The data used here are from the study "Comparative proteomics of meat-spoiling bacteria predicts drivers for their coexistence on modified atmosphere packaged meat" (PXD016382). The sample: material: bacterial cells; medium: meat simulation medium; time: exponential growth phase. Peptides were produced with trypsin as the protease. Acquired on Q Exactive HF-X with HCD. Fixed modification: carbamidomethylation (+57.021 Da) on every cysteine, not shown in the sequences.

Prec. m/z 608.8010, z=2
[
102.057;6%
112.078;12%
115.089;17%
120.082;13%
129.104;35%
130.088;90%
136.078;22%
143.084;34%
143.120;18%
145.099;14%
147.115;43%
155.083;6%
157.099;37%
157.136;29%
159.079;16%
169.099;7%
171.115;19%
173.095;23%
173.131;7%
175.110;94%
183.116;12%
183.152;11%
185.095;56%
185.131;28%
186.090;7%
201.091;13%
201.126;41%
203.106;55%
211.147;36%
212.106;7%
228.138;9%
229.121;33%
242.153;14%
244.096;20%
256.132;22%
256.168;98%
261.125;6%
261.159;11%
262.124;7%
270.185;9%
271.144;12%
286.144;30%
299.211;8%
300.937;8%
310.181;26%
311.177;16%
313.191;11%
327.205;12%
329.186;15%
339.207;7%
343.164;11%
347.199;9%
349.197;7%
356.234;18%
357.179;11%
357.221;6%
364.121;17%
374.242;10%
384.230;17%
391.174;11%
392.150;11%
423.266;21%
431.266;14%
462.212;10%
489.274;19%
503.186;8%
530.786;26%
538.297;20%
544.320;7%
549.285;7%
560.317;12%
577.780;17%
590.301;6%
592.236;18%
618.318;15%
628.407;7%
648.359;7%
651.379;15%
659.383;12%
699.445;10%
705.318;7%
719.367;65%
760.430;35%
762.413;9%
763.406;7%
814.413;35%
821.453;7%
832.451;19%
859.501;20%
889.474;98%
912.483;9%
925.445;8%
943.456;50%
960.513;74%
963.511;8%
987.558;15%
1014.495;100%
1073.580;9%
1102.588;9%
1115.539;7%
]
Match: TTAEM[Dioxidation]IDLYK [very likely]
Modifications: dioxidation on M5; Molecular formula: C52H85N11O20S; Calculated mass: 1215.5693 Da; Precursor error: +14.9 ppm; Bond coverage: 9 of 9; Order not fixed by the main ion series: none
Matched peaks: 102.057 imm(E) | 129.104 y1-18 | 130.088 y1-17 | 136.078 imm(Y) | 147.115 y1 | 175.110 a2 | 185.095 b2-18 | 203.106 b2 | 256.132 b3-18 | 310.181 y2 | 364.121 internal-AEM[Dioxidation] | 423.266 y3 | 538.297 y4 | 651.379 y5 | 814.413 y6 | 925.445 y7-18 | 943.456 y7 | 1014.495 y8 | 1115.539 y9